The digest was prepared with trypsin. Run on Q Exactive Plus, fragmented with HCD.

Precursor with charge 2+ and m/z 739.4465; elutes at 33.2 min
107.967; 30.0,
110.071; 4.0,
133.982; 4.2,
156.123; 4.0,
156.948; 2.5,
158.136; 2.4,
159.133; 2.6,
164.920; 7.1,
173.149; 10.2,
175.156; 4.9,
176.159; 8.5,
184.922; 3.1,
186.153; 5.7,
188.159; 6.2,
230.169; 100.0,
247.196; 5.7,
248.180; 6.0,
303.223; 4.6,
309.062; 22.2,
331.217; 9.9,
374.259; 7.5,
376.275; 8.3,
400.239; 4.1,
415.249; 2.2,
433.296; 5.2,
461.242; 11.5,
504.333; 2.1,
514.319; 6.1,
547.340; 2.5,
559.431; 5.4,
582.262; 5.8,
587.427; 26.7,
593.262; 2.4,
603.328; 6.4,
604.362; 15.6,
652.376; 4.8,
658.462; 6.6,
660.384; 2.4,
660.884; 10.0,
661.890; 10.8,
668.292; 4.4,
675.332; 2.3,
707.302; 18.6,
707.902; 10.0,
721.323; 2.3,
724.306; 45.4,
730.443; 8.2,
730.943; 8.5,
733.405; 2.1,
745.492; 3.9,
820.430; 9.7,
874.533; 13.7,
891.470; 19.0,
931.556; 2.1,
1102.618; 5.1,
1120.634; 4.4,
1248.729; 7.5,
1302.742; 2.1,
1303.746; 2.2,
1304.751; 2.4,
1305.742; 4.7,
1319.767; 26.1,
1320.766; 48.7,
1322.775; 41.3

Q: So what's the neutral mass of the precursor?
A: Mass (neutral) 1476.878 Da, computed as (m/z − 1.00728) × 2.

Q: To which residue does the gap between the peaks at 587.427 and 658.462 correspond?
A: The gap amounts to 71.035; the matching residue is alanine (A) at residue mass 71.037.

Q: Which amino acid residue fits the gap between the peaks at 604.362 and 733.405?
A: The residue matching the gap of 129.043 is glutamate (E), residue mass 129.043.

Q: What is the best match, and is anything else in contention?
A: (tmt)-K(tmt)ASEGGGGK(tmt) - secure

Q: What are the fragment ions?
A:
- y1 +K(tmt), 376.28
- y2 +G, 433.30
- y4 +GG, 547.34
- y5 +G, 604.36
- y6 +E, 733.41
- y7 +S, 820.43
- y8 +A, 891.47
- b1 +(tmt)-K(tmt), 587.43
- b2 +A, 658.46
- b3 +S, 745.49
- b4 +E, 874.53
- b5 +G, 931.56
- b8 +GGG, 1102.62
- a1, 559.43
- p-H2O^2, 730.44
- p-NH3^2, 730.94
- intact tag, 230.17

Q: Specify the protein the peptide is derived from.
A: Acetyl-CoA carboxylase 1 (Acaca, Q5SWU9), residues 310 to 318 (not unique: other genes encoding it, 1).

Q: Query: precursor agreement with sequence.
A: With a calculated m/z of 739.4507, the error comes to -5.7 ppm.

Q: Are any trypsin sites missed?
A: 1 found, after K1.